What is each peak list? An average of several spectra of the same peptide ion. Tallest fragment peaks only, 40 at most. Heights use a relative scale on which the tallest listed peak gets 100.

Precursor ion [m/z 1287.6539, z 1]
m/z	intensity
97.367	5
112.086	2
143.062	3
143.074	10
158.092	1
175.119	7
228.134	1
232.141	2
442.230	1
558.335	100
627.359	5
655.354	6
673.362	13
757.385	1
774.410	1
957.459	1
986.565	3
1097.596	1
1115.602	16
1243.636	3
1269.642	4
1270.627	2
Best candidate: GDEVLTN[Deamidated]GGLVGR
Probability: 99%
Formula: C53H90N16O21 | Calculated mass: 1286.6466 Da | Explained intensity: 82% | Cleavages seen: 8 of 12 | Source protein: Sec translocon accessory complex subunit YajC (yajC, P0ADZ7) | Position in protein: 59-71 | Order taken from the database: G1-D2, V4-L5, G8-L10
Labelled peaks:
97.367	5	none
112.086	2	Imm-R-17
143.062	3	none
143.074	10	none
158.092	1	none
175.119	7	y1
228.134	1	internal GGL
232.141	2	y2
442.230	1	none
558.335	100	y6
627.359	5	none
655.354	6	none
673.362	13	y7
757.385	1	y8-17
774.410	1	y8
957.459	1	b10
986.565	3	y10
1097.596	1	y11-18
1115.602	16	y11
1243.636	3	none
1269.642	4	prec-18
1270.627	2	prec-17

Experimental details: Organism: Escherichia coli. Ion dissociation was performed by HCD.